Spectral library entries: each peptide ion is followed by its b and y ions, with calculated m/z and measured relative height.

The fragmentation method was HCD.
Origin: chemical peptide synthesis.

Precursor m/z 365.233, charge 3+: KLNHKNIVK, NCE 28
147.113;100 = y1
246.181;51 = y2
356.229;27 = b3
424.759;30 = b7^2
473.308;57 = y4
483.298;67 = y8^2
493.288;57 = b4
601.403;43 = y5

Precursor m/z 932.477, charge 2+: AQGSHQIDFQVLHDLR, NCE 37
175.119;21 = y1
200.103;9 = b2
257.124;4 = b3
288.203;100 = y2
403.230;11 = y3
481.215;16 = b5
540.289;16 = y4
609.274;19 = b6
653.373;16 = y5
722.358;7 = b7
752.441;9 = y6
837.385;7 = b8
880.500;10 = y7
984.453;3 = b9
1027.568;34 = y8
1112.512;5 = b10
1142.595;28 = y9
1255.679;25 = y10
1383.738;17 = y11
1520.797;3 = y12
1664.850;2 = y14

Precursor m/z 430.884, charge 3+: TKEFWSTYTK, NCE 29
147.113;33 = y1
230.150;31 = b2
248.160;55 = y2
300.155;4 = y5^2
346.674;11 = b5^2
359.193;15 = b3
411.224;42 = y3
506.261;21 = b4
512.271;38 = y4
599.304;100 = y5
785.383;5 = y6

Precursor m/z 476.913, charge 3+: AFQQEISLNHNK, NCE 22
147.113;1 = y1
219.113;26 = b2
256.632;1 = y4^2
261.156;2 = y2
313.174;1 = y5^2
347.171;4 = b3
356.690;4 = y6^2
398.215;7 = y3
413.233;4 = y7^2
475.230;1 = b4
477.754;8 = y8^2
512.258;4 = y4
541.783;26 = y9^2
584.791;1 = b10^2
604.273;4 = b5
605.812;100 = y10^2
625.342;3 = y5
679.347;16 = y11^2
712.374;9 = y6
717.357;1 = b6
804.389;1 = b7
825.458;2 = y7
954.500;2 = y8
1082.559;1 = y9

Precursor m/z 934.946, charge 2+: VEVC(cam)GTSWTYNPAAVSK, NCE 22
229.118;31 = b2
234.145;82 = y2
328.187;16 = b3
333.213;41 = y3
404.250;15 = y4
488.217;21 = b4
545.239;13 = b5
572.340;51 = y6
646.286;18 = b6
686.383;44 = y7
733.319;20 = b7
771.356;100 = y14^2
820.891;86 = y15^2
849.446;50 = y8
919.398;20 = b8
950.494;85 = y9
1020.445;13 = b9
1136.573;77 = y10
1223.605;79 = y11
1297.552;26 = b11
1324.653;13 = y12
1381.675;79 = y13
1536.679;20 = b14
1541.705;36 = y14
1635.747;29 = b15
1640.774;13 = y15

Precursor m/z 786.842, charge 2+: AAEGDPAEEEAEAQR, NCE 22
143.081;11 = b2
272.124;7 = b3
303.178;8 = y2
374.215;15 = y3
444.173;45 = b5
503.257;7 = y4
565.260;47 = y10^2
574.294;6 = y5
612.262;6 = b7
703.337;12 = y6
715.805;32 = y13^2
741.305;6 = b8
832.380;19 = y7
870.348;7 = b9
961.422;10 = y8
999.390;7 = b10
1032.459;8 = y9
1129.512;100 = y10
1199.470;7 = b12
1301.560;21 = y12

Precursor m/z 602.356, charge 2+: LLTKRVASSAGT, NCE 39
120.066;100 = y1
177.087;65 = y2
227.175;75 = b2
248.124;3 = y3
328.223;7 = b3
335.156;2 = y4
356.247;1 = b6^2
374.701;1 = y8^2
391.766;3 = b7^2
422.188;1 = y5
435.282;6 = b8^2
438.749;3 = y9^2
478.798;6 = b9^2
489.272;5 = y10^2
493.225;1 = y6
514.317;5 = b10^2
542.827;3 = b11^2
545.814;5 = y11^2
592.294;1 = y7
612.419;18 = b5
711.488;6 = b6
748.395;14 = y8
782.525;12 = b7
869.557;6 = b8
876.490;25 = y9
956.589;13 = b9
977.537;74 = y10
1027.626;11 = b10
1084.647;14 = b11
1090.621;11 = y11

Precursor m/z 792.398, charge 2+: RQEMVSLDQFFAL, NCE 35
132.102;13 = y1
203.139;20 = y2
285.167;3 = b2
350.207;3 = y3
366.179;11 = b6^2
414.210;16 = b3
422.721;3 = b7^2
480.234;7 = b8^2
544.264;2 = b9^2
545.250;23 = b4
617.798;15 = b10^2
644.318;66 = b5
731.350;42 = b6
844.435;36 = b7
959.461;100 = b8
1087.520;94 = b9
1234.589;33 = b10
1381.657;3 = b11
1452.694;2 = b12

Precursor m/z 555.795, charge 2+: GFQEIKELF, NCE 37
166.086;100 = y1
205.097;38 = b2
279.170;20 = y2
333.156;24 = b3
408.213;1 = y3
462.198;32 = b4
536.308;42 = y4
575.282;9 = b5
649.392;14 = y5
703.377;1 = b6
778.435;5 = y6
832.420;28 = b7
906.493;1 = y7
945.504;1 = b8

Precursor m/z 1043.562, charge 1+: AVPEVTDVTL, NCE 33
171.113;15 = b2
233.150;36 = y2
268.166;11 = b3
332.218;7 = y3
397.208;100 = b4
548.293;7 = y5
597.324;14 = b6
647.361;5 = y6
712.351;88 = b7
811.420;16 = b8
873.456;40 = y8
912.467;2 = b9

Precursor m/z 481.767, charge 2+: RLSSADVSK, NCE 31
147.113;30 = y1
234.145;40 = y2
333.213;15 = y3
630.321;100 = b6
729.389;30 = b7
816.421;16 = b8